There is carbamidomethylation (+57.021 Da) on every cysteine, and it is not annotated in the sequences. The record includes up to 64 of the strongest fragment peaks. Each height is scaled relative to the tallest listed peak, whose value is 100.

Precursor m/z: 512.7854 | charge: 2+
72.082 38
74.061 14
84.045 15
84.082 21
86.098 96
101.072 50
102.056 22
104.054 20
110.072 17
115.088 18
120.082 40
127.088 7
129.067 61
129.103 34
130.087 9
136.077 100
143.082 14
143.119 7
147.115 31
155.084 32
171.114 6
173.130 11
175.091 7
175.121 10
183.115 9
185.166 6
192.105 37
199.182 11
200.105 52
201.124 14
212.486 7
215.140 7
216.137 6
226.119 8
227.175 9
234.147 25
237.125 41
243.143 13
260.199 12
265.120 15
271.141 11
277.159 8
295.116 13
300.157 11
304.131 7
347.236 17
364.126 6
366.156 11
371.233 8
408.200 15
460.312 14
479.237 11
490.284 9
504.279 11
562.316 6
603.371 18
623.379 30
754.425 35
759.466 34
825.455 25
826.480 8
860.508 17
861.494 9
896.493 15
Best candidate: GAAAMYLISK - confident, 99%
Mass error: +13.6 ppm; Share of listed intensity explained: 61%; Source protein: Prostaglandin E synthase 2 (PTGES2, Q9H7Z7); Location: 282-291; Taxon: Homo sapiens; Measured neutral mass: 1023.556 Da; Order not shown by the fragments: G1-A2
Annotation: imm K-17 = 84.082; imm L/I = 86.098; a2 = 101.072; imm M = 104.054; internal AA-28 = 115.088; b2 = 129.067; y1-18 = 129.103; y1-17 = 130.087; imm Y = 136.077; internal AA = 143.082; y1 = 147.115; internal IS-28 = 173.130; internal IS-18 = 183.115; internal LI-28 = 199.182; b3 = 200.105; internal IS = 201.124; y2-18 = 216.137; internal LI = 227.175; y2 = 234.147; b4 = 271.141; internal YL = 277.159; internal MY = 295.116; y3 = 347.236; internal MYL = 408.200; y4 = 460.312; internal AMYL = 479.237; prec-17^2+ = 504.279; y5 = 623.379; y6 = 754.425; y7 = 825.455; y8 = 896.493

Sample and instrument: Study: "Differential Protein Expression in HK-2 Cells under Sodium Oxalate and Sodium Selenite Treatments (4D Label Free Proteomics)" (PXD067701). Derived from Homo sapiens. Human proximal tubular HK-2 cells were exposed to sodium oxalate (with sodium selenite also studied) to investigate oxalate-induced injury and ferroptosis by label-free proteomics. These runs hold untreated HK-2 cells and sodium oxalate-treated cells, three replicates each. Digestion enzyme: trypsin. Spectra from Q Exactive, fragmentation method HCD.